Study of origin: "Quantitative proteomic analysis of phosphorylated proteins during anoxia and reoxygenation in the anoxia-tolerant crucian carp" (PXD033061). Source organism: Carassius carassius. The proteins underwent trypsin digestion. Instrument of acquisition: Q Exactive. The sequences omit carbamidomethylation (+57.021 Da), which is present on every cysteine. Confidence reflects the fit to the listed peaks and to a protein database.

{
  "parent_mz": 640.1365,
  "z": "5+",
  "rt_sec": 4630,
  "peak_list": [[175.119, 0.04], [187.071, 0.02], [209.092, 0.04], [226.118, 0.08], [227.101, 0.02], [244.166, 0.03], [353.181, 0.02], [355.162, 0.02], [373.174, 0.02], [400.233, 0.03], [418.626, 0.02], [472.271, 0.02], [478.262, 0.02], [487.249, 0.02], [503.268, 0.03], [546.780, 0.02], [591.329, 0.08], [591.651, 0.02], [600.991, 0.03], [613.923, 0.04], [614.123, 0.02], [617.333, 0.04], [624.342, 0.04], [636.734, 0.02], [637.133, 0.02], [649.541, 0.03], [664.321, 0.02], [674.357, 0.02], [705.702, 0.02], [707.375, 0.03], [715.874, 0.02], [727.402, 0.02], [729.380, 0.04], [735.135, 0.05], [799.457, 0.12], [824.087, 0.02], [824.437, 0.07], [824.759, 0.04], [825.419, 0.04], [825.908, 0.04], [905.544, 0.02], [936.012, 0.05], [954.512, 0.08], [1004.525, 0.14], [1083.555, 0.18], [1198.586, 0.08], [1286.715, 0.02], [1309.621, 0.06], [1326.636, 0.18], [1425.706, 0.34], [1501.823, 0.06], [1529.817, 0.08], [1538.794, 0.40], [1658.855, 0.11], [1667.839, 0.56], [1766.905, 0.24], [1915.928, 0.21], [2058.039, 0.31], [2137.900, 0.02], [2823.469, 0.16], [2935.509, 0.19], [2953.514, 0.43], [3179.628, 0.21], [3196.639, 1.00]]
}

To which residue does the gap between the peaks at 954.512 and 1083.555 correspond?
The step is 129.043; glutamate (E) has residue mass 129.043 and matches it.

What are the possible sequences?
DKELQIHFKPGHVELVQDEVYTPYRR (secure)

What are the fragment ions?
y1 175.119
b2-H2O 226.118
b2-NH3 227.101
b3-H2O 355.162
b3 373.174
y4 591.329
b16+++ 624.342
precursor-NH3^5 636.734
b12-NH3++ 707.375
b12++ 715.874
b6 727.402
y18+++ 729.380
y20+++ 824.087
y13-H2O++ 825.419
y13-NH3++ 825.908
b16++ 936.012
y7 954.512
y8 1083.555
y9 1198.586
y10-NH3 1309.621
y10 1326.636
y11 1425.706
a13 1501.823
b13 1529.817
y12 1538.794
b14 1658.855
y13 1667.839
y14 1766.905
y17 2058.039
y24-H2O 2935.509
y24 2953.514
precursor 3196.639

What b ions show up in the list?
b3, b6, b12, b13, b14 and b16.